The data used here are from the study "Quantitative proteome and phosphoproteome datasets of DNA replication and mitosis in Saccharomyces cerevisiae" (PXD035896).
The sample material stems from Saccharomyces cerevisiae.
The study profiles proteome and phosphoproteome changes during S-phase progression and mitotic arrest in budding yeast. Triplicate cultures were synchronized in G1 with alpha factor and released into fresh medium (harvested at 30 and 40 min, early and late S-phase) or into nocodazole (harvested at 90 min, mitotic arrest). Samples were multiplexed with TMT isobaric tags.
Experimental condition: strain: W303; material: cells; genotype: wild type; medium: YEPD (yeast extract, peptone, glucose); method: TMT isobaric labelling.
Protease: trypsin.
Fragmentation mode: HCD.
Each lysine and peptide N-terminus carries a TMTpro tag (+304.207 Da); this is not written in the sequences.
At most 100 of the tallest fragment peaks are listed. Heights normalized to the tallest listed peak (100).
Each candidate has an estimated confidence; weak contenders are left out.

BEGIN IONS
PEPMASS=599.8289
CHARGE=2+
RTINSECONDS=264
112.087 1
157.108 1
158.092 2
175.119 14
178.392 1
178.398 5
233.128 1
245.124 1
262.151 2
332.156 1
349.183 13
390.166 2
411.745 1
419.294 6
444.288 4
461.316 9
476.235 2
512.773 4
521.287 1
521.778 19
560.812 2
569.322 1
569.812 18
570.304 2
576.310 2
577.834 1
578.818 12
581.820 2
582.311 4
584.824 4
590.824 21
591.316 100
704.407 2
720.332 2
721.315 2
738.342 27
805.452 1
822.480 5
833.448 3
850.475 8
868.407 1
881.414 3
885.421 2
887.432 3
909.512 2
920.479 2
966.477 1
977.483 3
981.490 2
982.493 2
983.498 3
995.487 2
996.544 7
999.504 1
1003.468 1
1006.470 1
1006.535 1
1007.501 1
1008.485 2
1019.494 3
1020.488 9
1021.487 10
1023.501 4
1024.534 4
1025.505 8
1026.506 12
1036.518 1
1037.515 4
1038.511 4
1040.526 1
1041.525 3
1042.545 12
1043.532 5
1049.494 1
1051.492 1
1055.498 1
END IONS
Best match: RPYESSR [85%]
Explained intensity: 54%
Cleavages seen: 4 of 6
Precursor neutral mass: 1197.643 Da
Residues whose order the peaks leave open: P2-E4
Fragment assignments: imm(R-NH3) at 112.087, y1-H2O at 157.108, y1-NH3 at 158.092, y1 at 175.119, y2-NH3 at 245.124, y2 at 262.151, y3-NH3 at 332.156, y3 at 349.183, internal PYE at 390.166, b1 at 461.316, b6(2+) at 512.773, parent-H2O(2+) at 590.824, parent-NH3(2+) at 591.316, b3-NH3 at 704.407, y6-H2O at 720.332, y6-NH3 at 721.315, y6 at 738.342, a4 at 822.480, b4-NH3 at 833.448, b4 at 850.475, b5-NH3 at 920.479, a6 at 996.544, b6-H2O at 1006.535, b6 at 1024.534